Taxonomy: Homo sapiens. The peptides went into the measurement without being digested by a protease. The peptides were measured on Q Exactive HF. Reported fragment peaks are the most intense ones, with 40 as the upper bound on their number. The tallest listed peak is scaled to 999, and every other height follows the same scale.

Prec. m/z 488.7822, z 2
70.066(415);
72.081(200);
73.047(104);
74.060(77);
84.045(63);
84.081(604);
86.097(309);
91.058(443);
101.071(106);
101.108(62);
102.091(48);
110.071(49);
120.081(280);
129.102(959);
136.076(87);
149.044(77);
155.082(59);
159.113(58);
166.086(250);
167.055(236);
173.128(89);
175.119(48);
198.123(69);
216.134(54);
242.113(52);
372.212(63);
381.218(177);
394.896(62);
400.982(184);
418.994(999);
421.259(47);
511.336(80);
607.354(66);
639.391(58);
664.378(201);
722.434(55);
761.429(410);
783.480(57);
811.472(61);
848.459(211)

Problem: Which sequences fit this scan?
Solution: KSPGSVVFR [confident]

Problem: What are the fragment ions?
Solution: 70.066 imm P, 72.081 imm V, 84.081 imm K-NH3, 101.108 a1, 120.081 imm F, 175.119 y1, 198.123 b2-H2O, 216.134 b2, 242.113 int SPG, 372.212 y7-H2O++, 381.218 y7++, 421.259 y3, 607.354 y5, 664.378 y6, 761.429 y7, 848.459 y8